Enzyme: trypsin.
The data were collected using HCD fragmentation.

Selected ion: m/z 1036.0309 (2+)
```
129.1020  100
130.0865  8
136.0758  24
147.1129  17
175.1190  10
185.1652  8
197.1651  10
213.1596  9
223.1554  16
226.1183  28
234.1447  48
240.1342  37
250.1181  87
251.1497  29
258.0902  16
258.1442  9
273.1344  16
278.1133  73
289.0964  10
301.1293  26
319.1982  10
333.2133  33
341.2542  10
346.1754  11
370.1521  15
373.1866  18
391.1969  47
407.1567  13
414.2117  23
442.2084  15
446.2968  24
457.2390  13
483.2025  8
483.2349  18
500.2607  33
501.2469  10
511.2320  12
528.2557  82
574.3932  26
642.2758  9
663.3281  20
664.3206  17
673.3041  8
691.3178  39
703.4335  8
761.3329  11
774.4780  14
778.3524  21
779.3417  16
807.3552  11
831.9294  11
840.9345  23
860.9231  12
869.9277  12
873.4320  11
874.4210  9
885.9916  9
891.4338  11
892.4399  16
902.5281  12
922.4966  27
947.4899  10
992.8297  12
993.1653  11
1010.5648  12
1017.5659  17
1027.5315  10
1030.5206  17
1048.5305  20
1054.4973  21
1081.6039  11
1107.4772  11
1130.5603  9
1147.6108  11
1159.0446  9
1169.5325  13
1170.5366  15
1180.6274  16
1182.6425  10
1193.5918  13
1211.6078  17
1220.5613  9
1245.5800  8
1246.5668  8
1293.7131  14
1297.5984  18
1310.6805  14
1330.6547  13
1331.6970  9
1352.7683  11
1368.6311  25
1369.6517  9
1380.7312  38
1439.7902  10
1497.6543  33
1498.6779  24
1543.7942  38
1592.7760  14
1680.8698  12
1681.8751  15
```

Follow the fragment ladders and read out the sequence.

The precursor appears at m/z 1036.0309 with charge 2+; its neutral mass is 2070.047 Da.

y series, C-terminal end first, starting from the mass of water plus a proton (19.018):
y1 147.1129: +128.0951 = K
y2 234.1447: +87.0318 = S
y3 333.2133: +99.0686 = V
y4 446.2968: +113.0835 = L/I
y5 574.3932: +128.0964 = K
y6 703.4335: +129.0403 = E
y7 774.4780: +71.0445 = A
y8 902.5281: +128.0501 = Q
y9 1017.5659: +115.0378 = D
y10 1180.6274: +163.0615 = Y
y11 1293.7131: +113.0857 = L/I
y12 1380.7312: +87.0181 = S
y13 1543.7942: +163.0630 = Y
y14 1680.8698: +137.0756 = H
Step from the last y ion to MH+: 390.18 = a gap that this step does not resolve

b-ion ladder, read starting at the N-terminus, from a single proton (1.007):
b2 278.1133: +277.1060 = perhaps N + Y (order unknown)
b3 391.1969: +113.0836 = L/I
b4 528.2557: +137.0588 = H
b5 691.3178: +163.0621 = Y
b6 778.3524: +87.0346 = S
b7 891.4338: +113.0814 = L/I
b8 1054.4973: +163.0635 = Y
b9 1169.5325: +115.0352 = D
b10 1297.5984: +128.0659 = Q
b11 1368.6311: +71.0327 = A
b12 1497.6543: +129.0232 = E

The steps fix <277.1060>LHYSLYDQAEKLVSK, where a mass stands for residues that they leave open. Read L as L or I.

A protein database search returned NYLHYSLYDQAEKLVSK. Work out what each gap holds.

NY weighs 277.106, for the gap of 277.1060.
Total: 2070.042 Da calculated, 2070.047 Da from the precursor.

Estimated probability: 99%
Matched peaks: 129.1020 [y1-H2O], 130.0865 [y1-NH3], 136.0758 [imm(Y)], 147.1129 [y1], 185.1652 [internal-LV-CO], 213.1596 [internal-LV], 223.1554 [internal-LH-CO], 234.1447 [y2], 240.1342 [internal-EK-H2O], 250.1181 [a2], 251.1497 [internal-LH], 258.1442 [internal-EK], 273.1344 [internal-HY-CO], 278.1133 [b2], 301.1293 [internal-HY], 333.2133 [y3], 341.2542 [internal-KLV], 373.1866 [b3-H2O], 391.1969 [b3], 407.1567 [internal-YDQ], 414.2117 [internal-YLH], 446.2968 [y4], 457.2390 [internal-QAEK], 500.2607 [a4], 501.2469 [internal-LHYS], 511.2320 [b4-NH3], 528.2557 [b4], 574.3932 [y5], 663.3281 [a5], 673.3041 [b5-H2O], 691.3178 [b5], 703.4335 [y6], 761.3329 [b6-NH3], 774.4780 [y7], 778.3524 [b6], 831.9294 [y14-H2O^2], 840.9345 [y14^2], 860.9231 [b14-H2O^2], 869.9277 [b14^2], 873.4320 [b7-H2O], 874.4210 [b7-NH3], 891.4338 [b7], 902.5281 [y8], 1017.5659 [y9], 1027.5315 [precursor-NH3^2], 1054.4973 [b8], 1169.5325 [b9], 1170.5366 [b9 isotope], 1180.6274 [y10], 1293.7131 [y11], 1297.5984 [b10], 1368.6311 [b11], 1380.7312 [y12], 1497.6543 [b12], 1543.7942 [y13], 1680.8698 [y14], 1681.8751 [y14 isotope]